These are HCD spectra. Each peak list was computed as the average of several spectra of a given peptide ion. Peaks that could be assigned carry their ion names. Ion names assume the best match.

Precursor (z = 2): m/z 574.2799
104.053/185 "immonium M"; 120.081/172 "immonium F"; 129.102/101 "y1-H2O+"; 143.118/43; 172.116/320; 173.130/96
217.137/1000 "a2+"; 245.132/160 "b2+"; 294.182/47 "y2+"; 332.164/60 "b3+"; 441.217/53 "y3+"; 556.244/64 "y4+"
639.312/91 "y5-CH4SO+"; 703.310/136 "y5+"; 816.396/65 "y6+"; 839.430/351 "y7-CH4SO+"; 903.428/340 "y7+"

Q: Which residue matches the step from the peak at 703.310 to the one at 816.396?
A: The residue matching the gap of 113.086 is leucine or isoleucine (L/I), residue mass 113.084.

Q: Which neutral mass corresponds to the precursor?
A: The value is 1146.545 Da, the product of (m/z − 1.00728) and 2.

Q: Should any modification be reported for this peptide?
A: Yes, it bears oxidation on M7.

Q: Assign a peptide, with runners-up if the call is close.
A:
#1 MISLFDM(+15.99)FK [near certain]